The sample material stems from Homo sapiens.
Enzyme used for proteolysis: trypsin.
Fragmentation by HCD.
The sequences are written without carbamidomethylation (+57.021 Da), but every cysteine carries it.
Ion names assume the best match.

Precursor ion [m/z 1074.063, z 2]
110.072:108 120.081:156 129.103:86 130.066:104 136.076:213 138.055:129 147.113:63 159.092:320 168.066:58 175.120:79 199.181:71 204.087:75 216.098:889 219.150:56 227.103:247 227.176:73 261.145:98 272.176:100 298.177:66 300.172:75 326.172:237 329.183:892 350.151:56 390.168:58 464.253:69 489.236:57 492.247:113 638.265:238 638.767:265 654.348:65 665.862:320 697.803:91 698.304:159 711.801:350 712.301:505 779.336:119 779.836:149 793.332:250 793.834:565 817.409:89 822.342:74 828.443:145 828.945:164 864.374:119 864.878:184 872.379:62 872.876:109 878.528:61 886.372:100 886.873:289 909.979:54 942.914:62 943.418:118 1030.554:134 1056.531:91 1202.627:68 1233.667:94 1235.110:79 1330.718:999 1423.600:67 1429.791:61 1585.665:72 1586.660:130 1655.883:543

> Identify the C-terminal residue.
Lysine (K)

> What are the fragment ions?
147.113 y1, 878.528 y7, 1233.667 y10, 1330.718 y11, 665.862 y11(2+), 1429.791 y12, 1655.883 y14, 828.443 y14(2+), 909.979 y15(2+), 1030.554 y17(2+), 216.098 b2, 329.183 b3, 492.247 b4, 817.409 b7, 129.103 y1-H2O, 464.253 a4, 227.103 int. PE, 326.172 int. PEV, 390.168 int. YPE, 489.236 int. YPEV, 120.081 imm(F), 136.076 imm(Y), 828.945 y14(2+) iso1

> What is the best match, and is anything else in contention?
{"SQLYPEVPPEEFRPFLAK": 0.99}

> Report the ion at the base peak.
m/z 1330.718 represents y11, namely the last 11 residues (PPEEFRPFLAK), charge 1+.